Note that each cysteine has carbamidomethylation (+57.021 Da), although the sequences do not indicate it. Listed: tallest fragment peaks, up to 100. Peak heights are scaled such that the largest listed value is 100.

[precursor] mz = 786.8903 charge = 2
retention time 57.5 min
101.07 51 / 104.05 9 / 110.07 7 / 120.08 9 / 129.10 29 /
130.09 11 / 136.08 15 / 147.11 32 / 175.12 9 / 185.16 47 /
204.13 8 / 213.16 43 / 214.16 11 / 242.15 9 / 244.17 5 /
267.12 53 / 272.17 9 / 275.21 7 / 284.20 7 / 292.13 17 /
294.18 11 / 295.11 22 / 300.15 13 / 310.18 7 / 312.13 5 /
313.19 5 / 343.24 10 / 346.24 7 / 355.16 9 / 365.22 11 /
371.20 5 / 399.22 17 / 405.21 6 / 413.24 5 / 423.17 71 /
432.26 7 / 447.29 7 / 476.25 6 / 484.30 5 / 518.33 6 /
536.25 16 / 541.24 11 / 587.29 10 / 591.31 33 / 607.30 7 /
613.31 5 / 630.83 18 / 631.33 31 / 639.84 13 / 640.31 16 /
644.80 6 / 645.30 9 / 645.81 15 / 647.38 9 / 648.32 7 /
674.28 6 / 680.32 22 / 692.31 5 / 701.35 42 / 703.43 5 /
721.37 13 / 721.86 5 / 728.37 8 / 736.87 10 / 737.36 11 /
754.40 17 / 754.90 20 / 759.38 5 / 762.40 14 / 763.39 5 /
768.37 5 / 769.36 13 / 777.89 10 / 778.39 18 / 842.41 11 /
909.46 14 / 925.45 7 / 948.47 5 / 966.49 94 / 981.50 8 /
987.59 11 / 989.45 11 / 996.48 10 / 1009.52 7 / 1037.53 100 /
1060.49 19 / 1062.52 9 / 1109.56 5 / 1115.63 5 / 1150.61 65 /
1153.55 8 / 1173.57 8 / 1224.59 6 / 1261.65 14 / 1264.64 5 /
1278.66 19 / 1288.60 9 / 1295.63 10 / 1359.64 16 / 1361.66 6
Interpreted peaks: {"101.07": "Imm-Q", "104.05": "Imm-M", "120.08": "Imm-F", "129.10": "y1-18", "130.09": "y1-17", "136.08": "Imm-Y", "147.11": "y1", "214.16": "int QL-28", "242.15": "int QL", "267.12": "a2", "275.21": "y2", "292.13": "int YQ", "295.11": "b2", "313.19": "int QLA", "346.24": "y3", "405.21": "int YQL", "423.17": "b3", "447.29": "y4", "476.25": "int YQLA", "518.33": "y5", "536.25": "b4", "607.30": "b5", "630.83": "y12-18^2", "631.33": "y12-17^2", "639.84": "y12^2", "721.37": "y13^2", "762.40": "y7", "777.89": "parent-18^2", "778.39": "parent-18^2 13C", "909.46": "y8", "948.47": "y9-18", "966.49": "y9", "1037.53": "y10", "1150.61": "y11", "1261.65": "y12-17", "1278.66": "y12"}
Best match: MYQLAGFDEATAKK
Estimated confidence: 99%
Mods: none
Monoisotopic mass: 1571.7654 Da
Precursor mass error: +0.4 ppm
Intensity explained: 54%
Cleavages seen: 12 of 13
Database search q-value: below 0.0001
Neutral mass: 1571.766 Da
Residues the ladder does not order: D8-E9
Likely also present: VLADLAM(ox)NHPEAFK/2 at m/z 786.40, with b2 213.16, b3 284.20, y2 294.18, y3 365.22, b4 399.22, y5 591.31, y6 728.37, y7 842.41, y8 989.45, y9 1060.49, y10 1173.57, y11 1288.60, y12 1359.64

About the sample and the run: The protease here was trypsin. How were the spectra acquired? On Orbitrap Exploris 480, using HCD.